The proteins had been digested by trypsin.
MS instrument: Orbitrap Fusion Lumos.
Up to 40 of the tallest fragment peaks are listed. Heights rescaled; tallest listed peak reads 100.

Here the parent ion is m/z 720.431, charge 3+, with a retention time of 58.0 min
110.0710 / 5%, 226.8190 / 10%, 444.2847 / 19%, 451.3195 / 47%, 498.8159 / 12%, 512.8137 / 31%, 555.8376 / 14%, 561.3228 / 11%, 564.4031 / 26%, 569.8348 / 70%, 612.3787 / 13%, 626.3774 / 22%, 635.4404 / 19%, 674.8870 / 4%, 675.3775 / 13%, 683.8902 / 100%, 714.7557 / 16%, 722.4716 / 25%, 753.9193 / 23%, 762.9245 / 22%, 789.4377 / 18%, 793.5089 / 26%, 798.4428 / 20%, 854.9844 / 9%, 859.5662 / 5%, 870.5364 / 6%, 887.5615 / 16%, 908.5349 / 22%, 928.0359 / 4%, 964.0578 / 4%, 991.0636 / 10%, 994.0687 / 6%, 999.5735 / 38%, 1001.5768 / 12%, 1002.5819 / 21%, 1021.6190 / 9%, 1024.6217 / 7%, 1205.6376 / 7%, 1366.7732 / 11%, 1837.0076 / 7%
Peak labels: 451.3195 y1, 564.4031 y2, 635.4404 y3, 722.4716 y4, 793.5089 y5, 908.5349 y6, 1021.6190 y7, 887.5615 b5, 444.2847 b5^2, 1024.6217 b6, 512.8137 b6^2, 569.8348 b7^2, 626.3774 b8^2, 1366.7732 b9, 683.8902 b9^2, 762.9245 b11^2, 798.4428 b12^2, 854.9844 b13^2, 870.5364 b5-NH3, 561.3228 b7-NH3^2, 674.8870 b9-H2O^2, 675.3775 b9-NH3^2, 753.9193 b11-H2O^2, 789.4377 b12-H2O^2, 859.5662 a5, 714.7557 parent-NH3^3, 110.0710 imm. H
Candidate: (+304.21)-RLLAEHNLDASAIK(+304.21) (99%)
Mods: a TMTpro tag on the N-terminus and a TMTpro tag on K14; Formula: C83[13C]14H165N23[15N]4O27; Cleavages seen: 9 of 13; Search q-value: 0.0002